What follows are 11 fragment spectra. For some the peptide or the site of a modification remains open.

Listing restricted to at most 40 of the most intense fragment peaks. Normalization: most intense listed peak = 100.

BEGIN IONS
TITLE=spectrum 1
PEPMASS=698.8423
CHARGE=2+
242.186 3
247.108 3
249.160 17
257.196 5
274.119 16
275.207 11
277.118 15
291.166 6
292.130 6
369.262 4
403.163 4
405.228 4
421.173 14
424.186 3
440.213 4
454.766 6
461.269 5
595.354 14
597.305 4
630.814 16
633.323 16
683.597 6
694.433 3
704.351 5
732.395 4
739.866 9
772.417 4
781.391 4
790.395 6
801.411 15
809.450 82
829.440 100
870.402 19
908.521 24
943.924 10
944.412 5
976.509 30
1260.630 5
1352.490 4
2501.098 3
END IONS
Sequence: no reliable match
Measured neutral mass: 1395.670 Da

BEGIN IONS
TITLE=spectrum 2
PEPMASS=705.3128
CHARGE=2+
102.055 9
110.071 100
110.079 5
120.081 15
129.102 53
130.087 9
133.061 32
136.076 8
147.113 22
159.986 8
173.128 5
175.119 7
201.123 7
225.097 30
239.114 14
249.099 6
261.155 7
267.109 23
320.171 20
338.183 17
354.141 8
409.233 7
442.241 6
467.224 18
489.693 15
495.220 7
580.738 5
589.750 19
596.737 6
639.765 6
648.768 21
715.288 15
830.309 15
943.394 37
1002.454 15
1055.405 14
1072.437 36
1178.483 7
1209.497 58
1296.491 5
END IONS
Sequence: ISHELDSASSEVN + a sodium ion in place of a proton (+21.982 Da) (site open), 90%
From protein: Osteopontin (SPP1, P10451)
Position in protein: 302-314
Measured neutral mass: 1408.611 Da
Annotated peaks:
m/z 102.06: immonium E
m/z 110.07: immonium H
m/z 133.06: y1
m/z 173.13: a2
m/z 201.12: b2
m/z 225.10: internal SH
m/z 239.11: internal HE-28
m/z 249.10: internal HE-18
m/z 267.11: internal HE
m/z 320.17: b3-18
m/z 338.18: b3
m/z 354.14: internal SHE
m/z 467.22: b4
m/z 495.22: internal HELD
m/z 580.74: b11-18^2+
m/z 589.75: b11^2+
m/z 596.74: y11-17^2+
m/z 639.77: y12-18^2+
m/z 648.77: y12^2+
m/z 715.29: y7
m/z 830.31: y8
m/z 943.39: y9
m/z 1055.41: y10-17
m/z 1072.44: y10
m/z 1178.48: b11
m/z 1209.50: y11

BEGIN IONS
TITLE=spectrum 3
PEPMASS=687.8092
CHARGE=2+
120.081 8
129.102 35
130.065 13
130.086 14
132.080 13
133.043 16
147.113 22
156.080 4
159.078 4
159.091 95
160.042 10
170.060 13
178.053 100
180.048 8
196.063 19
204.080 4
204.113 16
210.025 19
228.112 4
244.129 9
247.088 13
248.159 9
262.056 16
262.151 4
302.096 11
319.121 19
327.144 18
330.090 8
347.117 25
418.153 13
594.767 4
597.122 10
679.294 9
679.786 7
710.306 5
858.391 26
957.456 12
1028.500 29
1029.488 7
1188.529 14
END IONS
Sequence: WC(cam)AVSEH(cam)EATK, 45%; WC(cam)AVSEHE(cam)ATK, 15%; WC(cam)AVSE(cam)HEATK, 15%
Measured neutral mass: 1373.604 Da
Annotated peaks (top candidate):
m/z 129.10: y1-18
m/z 130.09: y1-17
m/z 133.04: immonium C(cam)
m/z 147.11: y1
m/z 159.09: immonium W
m/z 248.16: y2
m/z 319.12: a2
m/z 347.12: b2
m/z 418.15: b3
m/z 594.77: y10^2+
m/z 679.29: precursor-17^2+
m/z 858.39: y7
m/z 957.46: y8
m/z 1028.50: y9
m/z 1188.53: y10

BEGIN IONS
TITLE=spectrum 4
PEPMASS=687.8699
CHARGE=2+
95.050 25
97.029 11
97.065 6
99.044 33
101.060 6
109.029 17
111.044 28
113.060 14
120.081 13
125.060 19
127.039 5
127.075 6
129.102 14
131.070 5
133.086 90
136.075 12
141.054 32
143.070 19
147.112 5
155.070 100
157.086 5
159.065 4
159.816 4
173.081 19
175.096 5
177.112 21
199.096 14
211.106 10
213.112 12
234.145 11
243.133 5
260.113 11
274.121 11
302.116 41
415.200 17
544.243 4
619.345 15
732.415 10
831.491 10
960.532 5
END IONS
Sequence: (fo)-C(cam)IIEVLSNALSK, 85%
PTMs: formylation on the N-terminus and carbamidomethylation on C1
Elemental formula: C59H103N15O20S
Theoretical neutral mass: 1373.7225 Da
Precursor mass error: +2.0 ppm
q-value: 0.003
From protein: Secretogranin-1 (CHGB, P05060)
Position in protein: 36-47
Measured neutral mass: 1373.725 Da
Residues whose order the peaks leave open: C1-I2, V5-L6, S7-L10
Annotated peaks:
m/z 129.10: y1-18
m/z 147.11: y1
m/z 234.15: y2
m/z 274.12: a2
m/z 302.12: b2
m/z 415.20: b3
m/z 544.24: b4
m/z 619.35: y6
m/z 831.49: y8
m/z 960.53: y9

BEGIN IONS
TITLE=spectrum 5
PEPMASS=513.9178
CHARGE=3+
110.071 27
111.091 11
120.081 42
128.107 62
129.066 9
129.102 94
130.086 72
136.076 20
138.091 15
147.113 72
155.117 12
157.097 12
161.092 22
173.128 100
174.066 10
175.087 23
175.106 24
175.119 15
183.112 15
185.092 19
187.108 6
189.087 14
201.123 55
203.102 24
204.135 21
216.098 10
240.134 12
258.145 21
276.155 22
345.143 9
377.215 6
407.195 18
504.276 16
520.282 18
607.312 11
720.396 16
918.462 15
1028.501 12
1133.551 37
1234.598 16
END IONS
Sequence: (cam)-VTTSQDMLSIMEK, 40%; VTTSQD(cam)MLSIMEK, 20%
Measured neutral mass: 1538.732 Da
Annotated peaks (top candidate):
m/z 129.10: a1
m/z 130.09: y1-17
m/z 147.11: y1
m/z 157.10: b1
m/z 240.13: b2-18
m/z 258.15: b2
m/z 276.16: y2
m/z 407.20: y3
m/z 520.28: y4
m/z 607.31: y5
m/z 720.40: y6
m/z 1133.55: b10

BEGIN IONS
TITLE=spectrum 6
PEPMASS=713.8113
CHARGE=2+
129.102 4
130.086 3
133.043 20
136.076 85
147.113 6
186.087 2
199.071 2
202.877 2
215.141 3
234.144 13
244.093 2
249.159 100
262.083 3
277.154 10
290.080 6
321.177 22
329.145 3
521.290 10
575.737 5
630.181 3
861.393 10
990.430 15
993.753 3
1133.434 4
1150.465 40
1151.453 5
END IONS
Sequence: YIC(cam)EN(-nh3)QDSISSK, 45%; YIC(cam)ENQ(-nh3)DSISSK, 25%
Measured neutral mass: 1425.608 Da
Annotated peaks (top candidate):
m/z 129.10: y1-18
m/z 130.09: y1-17
m/z 133.04: immonium C(cam)
m/z 136.08: immonium Y
m/z 147.11: y1
m/z 234.14: y2
m/z 244.09: internal QD
m/z 249.16: a2
m/z 262.08: internal C(cam)E-28
m/z 277.15: b2
m/z 290.08: internal C(cam)E
m/z 321.18: y3
m/z 521.29: y5
m/z 575.74: y10^2+
m/z 861.39: y8
m/z 990.43: y9
m/z 1133.43: y10-17
m/z 1150.47: y10

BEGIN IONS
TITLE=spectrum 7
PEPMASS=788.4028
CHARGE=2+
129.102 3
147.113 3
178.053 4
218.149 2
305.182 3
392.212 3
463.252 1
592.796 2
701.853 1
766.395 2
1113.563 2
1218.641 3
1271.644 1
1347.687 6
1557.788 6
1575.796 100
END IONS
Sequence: LDELRDEGK(cam)ASSAK, 30%; LDELRDE(cam)GKASSAK, 20%; LDELRD(cam)EGKASSAK, 20%
Measured neutral mass: 1574.791 Da
Annotated peaks (top candidate):
m/z 129.10: y1-18
m/z 147.11: y1
m/z 218.15: y2
m/z 305.18: y3
m/z 392.21: y4
m/z 463.25: y5
m/z 592.80: b10^2+
m/z 1113.56: b9
m/z 1218.64: y11
m/z 1347.69: y12
m/z 1575.80: precursor

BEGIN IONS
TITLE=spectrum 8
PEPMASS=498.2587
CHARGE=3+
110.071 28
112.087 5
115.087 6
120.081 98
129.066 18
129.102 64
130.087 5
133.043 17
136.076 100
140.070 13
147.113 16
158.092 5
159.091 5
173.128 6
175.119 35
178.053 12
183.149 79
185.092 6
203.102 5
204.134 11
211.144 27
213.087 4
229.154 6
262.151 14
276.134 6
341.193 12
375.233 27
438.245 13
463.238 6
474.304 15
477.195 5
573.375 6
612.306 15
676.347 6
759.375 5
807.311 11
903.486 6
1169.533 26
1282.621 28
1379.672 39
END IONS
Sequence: IPIEDGSGEVVLSR and a sodium ion in place of a proton (+21.982 Da), position not fixed by the fragments, 90%
From protein: Complement C3 (C3, P01024)
Position in protein: 291-304
Measured neutral mass: 1491.754 Da
Annotated peaks:
m/z 112.09: immonium R-17
m/z 158.09: y1-17
m/z 175.12: y1
m/z 183.15: a2
m/z 211.14: b2
m/z 262.15: y2
m/z 375.23: y3
m/z 474.30: y4
m/z 477.20: internal PIED(na)
m/z 573.38: y5
m/z 903.49: y9
m/z 1169.53: y11
m/z 1282.62: y12
m/z 1379.67: y13

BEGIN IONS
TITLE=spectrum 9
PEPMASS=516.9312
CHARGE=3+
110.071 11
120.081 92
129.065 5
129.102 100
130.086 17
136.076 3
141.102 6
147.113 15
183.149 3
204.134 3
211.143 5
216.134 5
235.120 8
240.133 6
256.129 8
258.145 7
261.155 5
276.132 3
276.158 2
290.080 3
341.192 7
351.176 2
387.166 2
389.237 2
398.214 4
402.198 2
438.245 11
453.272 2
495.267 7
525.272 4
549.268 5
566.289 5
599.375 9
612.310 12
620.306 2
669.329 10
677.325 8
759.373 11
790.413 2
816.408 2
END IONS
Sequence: (cam)-SKEFQLFSSPHGK, 40%; SKE(cam)FQLFSSPHGK, 25%; SK(cam)EFQLFSSPHGK, 10%
Measured neutral mass: 1547.772 Da
Annotated peaks (top candidate):
m/z 110.07: immonium H
m/z 120.08: immonium F
m/z 129.10: y1-18
m/z 130.09: y1-17
m/z 147.11: y1
m/z 204.13: y2
m/z 235.12: internal PH
m/z 240.13: internal KE-18
m/z 256.13: b2-17
m/z 258.15: internal KE
m/z 276.13: internal FQ
m/z 341.19: y3
m/z 402.20: b3
m/z 438.25: y4
m/z 525.27: y5
m/z 549.27: b4
m/z 612.31: y6
m/z 677.33: b5
m/z 759.37: y7
m/z 790.41: b6

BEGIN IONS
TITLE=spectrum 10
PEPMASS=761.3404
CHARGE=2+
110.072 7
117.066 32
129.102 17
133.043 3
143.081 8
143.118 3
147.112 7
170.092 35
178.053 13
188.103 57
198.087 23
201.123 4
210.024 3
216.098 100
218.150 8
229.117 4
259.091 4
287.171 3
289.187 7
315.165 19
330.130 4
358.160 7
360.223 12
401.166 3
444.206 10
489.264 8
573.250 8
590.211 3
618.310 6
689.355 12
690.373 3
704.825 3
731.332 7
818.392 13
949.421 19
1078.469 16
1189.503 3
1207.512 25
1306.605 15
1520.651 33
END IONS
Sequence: (cam)-SAVEEMEAEEAAAK, 75%
Measured neutral mass: 1520.666 Da
Annotated peaks:
m/z 117.07: a1
m/z 129.10: y1-18
m/z 143.08: internal AA
m/z 147.11: y1
m/z 188.10: a2
m/z 198.09: b2-18
m/z 201.12: y2-17
m/z 216.10: b2
m/z 218.15: y2
m/z 229.12: internal VE
m/z 259.09: internal EE
m/z 287.17: a3
m/z 289.19: y3
m/z 315.17: b3
m/z 330.13: internal EAE
m/z 358.16: internal VEE
m/z 360.22: y4
m/z 401.17: internal AEEA
m/z 444.21: b4
m/z 489.26: y5
m/z 573.25: b5
m/z 618.31: y6
m/z 818.39: y8
m/z 949.42: y9
m/z 1078.47: y10
m/z 1189.50: y11-18
m/z 1207.51: y11

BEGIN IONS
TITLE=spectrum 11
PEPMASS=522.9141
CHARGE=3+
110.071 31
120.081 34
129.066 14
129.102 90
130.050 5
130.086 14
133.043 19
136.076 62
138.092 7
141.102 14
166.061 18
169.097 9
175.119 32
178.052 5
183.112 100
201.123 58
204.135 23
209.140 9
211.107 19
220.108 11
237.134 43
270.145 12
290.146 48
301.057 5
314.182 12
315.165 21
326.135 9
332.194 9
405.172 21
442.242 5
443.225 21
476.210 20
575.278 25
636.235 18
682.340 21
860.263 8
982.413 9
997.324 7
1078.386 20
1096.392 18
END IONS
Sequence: none found
Measured neutral mass: 1565.720 Da

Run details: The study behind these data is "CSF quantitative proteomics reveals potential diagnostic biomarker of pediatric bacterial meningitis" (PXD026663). Organism(s): Homo sapiens. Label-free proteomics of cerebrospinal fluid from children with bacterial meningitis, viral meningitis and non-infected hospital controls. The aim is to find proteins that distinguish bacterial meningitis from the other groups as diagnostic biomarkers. Protease for the digest: trypsin. Instrument for these spectra: Q Exactive. The software merged each recognised isotope cluster into one peak at charge 1.